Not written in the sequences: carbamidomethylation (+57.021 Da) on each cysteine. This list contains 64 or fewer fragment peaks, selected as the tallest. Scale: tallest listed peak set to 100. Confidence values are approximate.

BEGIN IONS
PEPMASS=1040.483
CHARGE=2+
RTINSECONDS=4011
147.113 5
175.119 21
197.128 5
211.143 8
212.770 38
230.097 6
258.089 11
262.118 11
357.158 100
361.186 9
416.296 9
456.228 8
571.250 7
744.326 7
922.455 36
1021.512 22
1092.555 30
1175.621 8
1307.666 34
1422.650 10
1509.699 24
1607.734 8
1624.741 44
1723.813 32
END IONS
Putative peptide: CPVVDSDSQAVCAAQAFVR [99%]
Theoretical neutral mass: 2078.9514 Da
Bond coverage: 9 of 18
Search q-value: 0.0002
Source protein: DZIP3-like HEPN domain-containing protein (DPMN_171247, A0A9D4IFE0)
Protein positions: 742-760
Peak annotations:
y1	175.119
y8	922.455
y9	1021.512
y10	1092.555
y12	1307.666
y14	1509.699
y15	1624.741
y16	1723.813
b2	258.089
b3	357.158
b4	456.228
b5	571.250
y15-NH3	1607.734
a2	230.097
int. PV	197.128

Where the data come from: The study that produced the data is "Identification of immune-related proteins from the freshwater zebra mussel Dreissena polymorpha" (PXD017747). The sample comes from Dreissena polymorpha. Enzymatic digestion was performed using trypsin. The instrument was Q Exactive HF.